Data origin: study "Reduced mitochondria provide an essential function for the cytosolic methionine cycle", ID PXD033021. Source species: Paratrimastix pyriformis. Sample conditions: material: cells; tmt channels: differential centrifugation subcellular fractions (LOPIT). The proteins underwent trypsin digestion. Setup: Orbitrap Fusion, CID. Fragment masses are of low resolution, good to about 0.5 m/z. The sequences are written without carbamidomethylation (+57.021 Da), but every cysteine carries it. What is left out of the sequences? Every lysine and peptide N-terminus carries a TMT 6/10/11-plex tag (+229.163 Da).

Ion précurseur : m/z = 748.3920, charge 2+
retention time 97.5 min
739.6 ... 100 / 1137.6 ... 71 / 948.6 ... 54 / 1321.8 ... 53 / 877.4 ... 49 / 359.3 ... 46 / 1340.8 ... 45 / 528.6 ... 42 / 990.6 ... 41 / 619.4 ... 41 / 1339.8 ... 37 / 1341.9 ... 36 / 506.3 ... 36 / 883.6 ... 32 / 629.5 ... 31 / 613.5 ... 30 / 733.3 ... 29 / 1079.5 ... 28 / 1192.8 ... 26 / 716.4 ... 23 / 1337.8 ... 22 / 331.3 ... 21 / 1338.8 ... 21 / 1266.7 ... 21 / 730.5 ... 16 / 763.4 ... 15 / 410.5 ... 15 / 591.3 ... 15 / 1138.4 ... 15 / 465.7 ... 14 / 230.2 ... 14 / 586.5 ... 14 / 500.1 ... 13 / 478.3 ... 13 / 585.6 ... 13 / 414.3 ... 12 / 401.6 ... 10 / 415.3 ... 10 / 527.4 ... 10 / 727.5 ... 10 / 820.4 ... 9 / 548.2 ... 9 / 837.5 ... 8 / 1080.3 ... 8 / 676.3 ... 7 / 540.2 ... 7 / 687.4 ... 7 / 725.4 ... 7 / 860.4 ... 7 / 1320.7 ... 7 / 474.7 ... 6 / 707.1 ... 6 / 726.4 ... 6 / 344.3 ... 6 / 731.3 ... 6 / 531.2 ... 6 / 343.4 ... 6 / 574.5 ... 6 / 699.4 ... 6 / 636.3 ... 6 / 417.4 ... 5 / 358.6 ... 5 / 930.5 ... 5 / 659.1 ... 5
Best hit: EFINSQMLER, secure
Formula: C62[13C]4H107N16[15N]O20S | Calculated mass: 1494.7704 Da | Error: -0.6 ppm | Bonds covered: 9 of 9 | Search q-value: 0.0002 | From protein: Splicing factor U2AF 50 kDa subunit (PAPYR_10408, A0ABQ8UD87) | Location: 257-266 | Organism: Paratrimastix pyriformis | Order not shown by the fragments: none
Identified fragments: 331.3 a1, 359.3 b1, 417.4 y3, 478.3 a2, 506.3 b2, 591.3 a3, 619.4 b3, 676.3 y5, 716.4 b4-17, 739.6 parent-18^2+, 763.4 y6, 820.4 b5, 860.4 y7-17, 877.4 y7, 930.5 b6-18, 948.6 b6, 990.6 y8, 1079.5 b7, 1137.6 y9, 1138.4 y9 M+1, 1192.8 b8, 1321.8 b9